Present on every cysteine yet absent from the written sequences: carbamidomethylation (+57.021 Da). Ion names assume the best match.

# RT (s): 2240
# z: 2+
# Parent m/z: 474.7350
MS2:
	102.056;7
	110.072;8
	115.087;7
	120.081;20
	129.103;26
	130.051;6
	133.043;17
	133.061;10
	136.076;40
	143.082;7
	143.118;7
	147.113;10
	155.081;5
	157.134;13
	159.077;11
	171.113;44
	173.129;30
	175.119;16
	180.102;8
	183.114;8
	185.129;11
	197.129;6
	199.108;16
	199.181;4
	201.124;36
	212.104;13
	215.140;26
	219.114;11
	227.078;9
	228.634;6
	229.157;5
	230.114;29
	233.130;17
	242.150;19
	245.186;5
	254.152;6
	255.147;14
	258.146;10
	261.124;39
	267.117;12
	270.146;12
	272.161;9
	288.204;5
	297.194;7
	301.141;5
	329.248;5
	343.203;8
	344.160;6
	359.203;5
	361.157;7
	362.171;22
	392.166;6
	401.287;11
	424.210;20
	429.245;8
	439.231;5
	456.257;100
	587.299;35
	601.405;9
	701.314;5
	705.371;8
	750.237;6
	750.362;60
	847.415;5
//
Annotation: 136.076 = immonium Y, 171.113 = a_2, 175.119 = y_1, 199.108 = b_2, 228.634 = y_4++, 233.130 = int. PY-CO, 255.147 = y_2-NH3, 261.124 = int. PY, 344.160 = b_3-H2O, 359.203 = y_3, 362.171 = b_3, 392.166 = int. PYM, 424.210 = y_7++, 439.231 = y_4-NH3, 456.257 = y_4, 587.299 = y_5, 750.362 = y_6, 847.415 = y_7
Top hit: TPYMPSPR
Chance of being right: 99%
Close rivals: none in contention
Mods: none
Chemical formula: C42H65N11O12S
Calculated monoisotopic mass: 947.4535 Da
Matched intensity: 47%
Backbone bonds with an ion: 6 of 7
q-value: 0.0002
Protein: C3H1-type domain-containing protein (AXG93_3217s1430, A0A176VZ11)
Location: 492-499
Protein's organism: Marchantia polymorpha
Precursor neutral mass: 947.455 Da

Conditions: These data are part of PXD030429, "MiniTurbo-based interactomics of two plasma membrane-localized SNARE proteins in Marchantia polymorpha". Organism(s): Marchantia polymorpha. The study sets up miniTurbo-based proximity biotin labelling in the liverwort Marchantia polymorpha, using the plasma membrane SNARE proteins MpSYP12A and MpSYP13B as baits. Streptavidin pulldowns are compared with a Myc co-immunoprecipitation approach to identify candidate interactors of each SNARE. Cleavage enzyme: trypsin. The fragmentation method was HCD, and the measurements were made on Q Exactive.